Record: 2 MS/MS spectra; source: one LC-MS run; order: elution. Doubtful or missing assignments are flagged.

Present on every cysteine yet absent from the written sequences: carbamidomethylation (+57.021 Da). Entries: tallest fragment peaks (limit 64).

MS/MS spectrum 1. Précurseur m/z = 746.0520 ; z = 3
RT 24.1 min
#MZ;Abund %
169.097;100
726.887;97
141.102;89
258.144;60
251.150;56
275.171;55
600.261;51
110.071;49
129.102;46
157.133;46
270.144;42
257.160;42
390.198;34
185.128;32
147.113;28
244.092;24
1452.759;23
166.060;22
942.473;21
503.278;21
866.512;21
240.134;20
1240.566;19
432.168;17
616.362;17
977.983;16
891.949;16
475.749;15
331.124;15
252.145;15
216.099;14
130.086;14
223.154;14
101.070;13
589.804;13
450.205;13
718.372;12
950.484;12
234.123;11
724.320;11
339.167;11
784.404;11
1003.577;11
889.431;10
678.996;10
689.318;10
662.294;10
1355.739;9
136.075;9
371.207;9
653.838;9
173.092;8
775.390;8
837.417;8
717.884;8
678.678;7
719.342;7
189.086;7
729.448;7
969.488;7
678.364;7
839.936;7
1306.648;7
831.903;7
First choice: no confident match

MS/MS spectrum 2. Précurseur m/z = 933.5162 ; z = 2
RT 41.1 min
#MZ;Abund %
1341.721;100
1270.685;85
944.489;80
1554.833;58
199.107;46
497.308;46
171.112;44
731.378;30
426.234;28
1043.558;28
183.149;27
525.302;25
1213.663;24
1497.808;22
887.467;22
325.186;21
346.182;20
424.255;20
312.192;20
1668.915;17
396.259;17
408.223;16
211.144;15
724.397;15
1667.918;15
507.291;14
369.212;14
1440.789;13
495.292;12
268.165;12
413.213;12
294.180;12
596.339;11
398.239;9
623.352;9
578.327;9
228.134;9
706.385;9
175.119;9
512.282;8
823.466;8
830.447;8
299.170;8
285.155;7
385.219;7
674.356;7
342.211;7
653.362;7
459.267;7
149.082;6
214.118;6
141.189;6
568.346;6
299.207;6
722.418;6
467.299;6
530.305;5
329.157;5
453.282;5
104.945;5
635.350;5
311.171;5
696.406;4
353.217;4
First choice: no peptide assigned

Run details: The protease used was trypsin. Instrument: LTQ Orbitrap Velos, HCD.